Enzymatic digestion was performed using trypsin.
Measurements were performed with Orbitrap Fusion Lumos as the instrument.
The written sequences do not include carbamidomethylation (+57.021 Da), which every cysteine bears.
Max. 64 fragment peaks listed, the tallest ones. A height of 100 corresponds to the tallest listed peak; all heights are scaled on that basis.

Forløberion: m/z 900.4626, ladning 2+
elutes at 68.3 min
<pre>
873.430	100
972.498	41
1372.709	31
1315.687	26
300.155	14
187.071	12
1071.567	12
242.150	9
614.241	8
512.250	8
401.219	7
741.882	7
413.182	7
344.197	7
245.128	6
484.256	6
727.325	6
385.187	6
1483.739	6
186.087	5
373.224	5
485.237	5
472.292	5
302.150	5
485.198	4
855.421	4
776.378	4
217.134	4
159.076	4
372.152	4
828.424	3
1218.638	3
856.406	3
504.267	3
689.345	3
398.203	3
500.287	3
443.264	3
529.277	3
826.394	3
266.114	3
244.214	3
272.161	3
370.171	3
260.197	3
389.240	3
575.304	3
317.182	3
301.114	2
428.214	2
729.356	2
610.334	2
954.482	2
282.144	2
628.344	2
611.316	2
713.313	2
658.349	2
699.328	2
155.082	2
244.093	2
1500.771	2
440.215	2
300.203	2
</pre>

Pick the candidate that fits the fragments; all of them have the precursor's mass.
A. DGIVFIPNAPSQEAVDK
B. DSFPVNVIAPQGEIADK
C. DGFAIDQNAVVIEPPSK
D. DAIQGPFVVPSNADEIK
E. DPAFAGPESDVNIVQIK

Answer D: DAIQGPFVVPSNADEIK. Matched b and y ions: 3 for A, 1 for B, 0 for C, 20 for D and 1 for E.

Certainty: 0.99
Fragment ions: 873.430 -> y8, 972.498 -> y9, 1372.709 -> y13, 1315.687 -> y12, 300.155 -> b3, 187.071 -> b2, 1071.567 -> y10, 242.150 -> IQ internal, 614.241 -> PSNADE internal, 401.219 -> GPFV internal, 741.882 -> y14-H2O++, 344.197 -> PFV internal, 245.128 -> PF internal, 1483.739 -> y14-NH3, 186.087 -> QG internal, 485.237 -> b5, 302.150 -> GPF internal, 485.198 -> PSNAD internal, 855.421 -> y8-H2O, 776.378 -> y7, 217.134 -> PF-CO internal, 159.076 -> a2, 828.424 -> b8, 1218.638 -> y11, 856.406 -> y8-NH3, 504.267 -> y4, 689.345 -> y6, 398.203 -> VPSN internal, 443.264 -> PFVV internal, 272.161 -> a3, 370.171 -> PSNA internal, 260.197 -> y2, 389.240 -> y3, 575.304 -> y5, 301.114 -> NAD internal, 428.214 -> b4, 729.356 -> b7, 954.482 -> y9-H2O, 282.144 -> b3-H2O, 658.349 -> y12++, 155.082 -> GP internal, 1500.771 -> y14